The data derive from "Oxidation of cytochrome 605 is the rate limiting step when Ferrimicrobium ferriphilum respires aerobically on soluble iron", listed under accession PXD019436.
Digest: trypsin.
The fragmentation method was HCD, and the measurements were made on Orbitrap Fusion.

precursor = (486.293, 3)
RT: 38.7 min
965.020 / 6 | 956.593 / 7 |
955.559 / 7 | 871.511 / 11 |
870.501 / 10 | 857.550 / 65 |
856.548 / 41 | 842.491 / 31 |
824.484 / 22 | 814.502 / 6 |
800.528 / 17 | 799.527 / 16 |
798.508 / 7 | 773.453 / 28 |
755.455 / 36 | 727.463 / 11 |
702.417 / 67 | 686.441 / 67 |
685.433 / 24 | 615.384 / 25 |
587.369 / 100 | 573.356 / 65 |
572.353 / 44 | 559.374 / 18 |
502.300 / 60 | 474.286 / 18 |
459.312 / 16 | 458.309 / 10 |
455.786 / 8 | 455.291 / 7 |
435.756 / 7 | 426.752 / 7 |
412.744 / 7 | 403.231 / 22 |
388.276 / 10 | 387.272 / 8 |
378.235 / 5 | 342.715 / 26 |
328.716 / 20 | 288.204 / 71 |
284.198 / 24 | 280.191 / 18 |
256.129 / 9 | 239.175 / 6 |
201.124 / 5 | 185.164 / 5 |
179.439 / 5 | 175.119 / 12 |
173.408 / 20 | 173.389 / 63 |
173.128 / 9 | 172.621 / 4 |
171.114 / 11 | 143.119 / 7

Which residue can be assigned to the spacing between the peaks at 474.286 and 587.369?
The difference is 113.083, which corresponds to leucine or isoleucine (L/I), residue mass 113.084.

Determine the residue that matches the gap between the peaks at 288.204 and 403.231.
The two peaks differ by 115.027; this matches aspartate (D), residue mass 115.027.

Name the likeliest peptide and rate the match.
LRGFLPASLVDLR - 99%

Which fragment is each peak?
587.37 -> b(5), 288.20 -> y(2), 702.42 -> y(6), 502.30 -> y(4), 755.46 -> b(7), 842.49 -> b(8), 773.45 -> y(7), 342.72 -> b(6) 2+, 615.38 -> y(5), 403.23 -> y(3), 824.48 -> b(8)-H2O, 559.37 -> a(5), 474.29 -> b(4), 175.12 -> y(1), 727.46 -> a(7), 871.51 -> y(8) 13C, 870.50 -> y(8), 173.13 -> internal SL-CO, 256.13 -> internal PAS, 412.74 -> b(8)-H2O 2+, 426.75 -> y(8)-H2O 2+, 435.76 -> y(8) 2+, 201.12 -> internal SL, 378.24 -> b(7) 2+

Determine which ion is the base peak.
The peak at m/z 587.369 is assigned to b(5), which represents the first 5 residues (LRGFL), charge 1+.

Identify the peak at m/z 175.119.
What appears at m/z 175.119 is y(1), namely the last residue (R), charge 1+.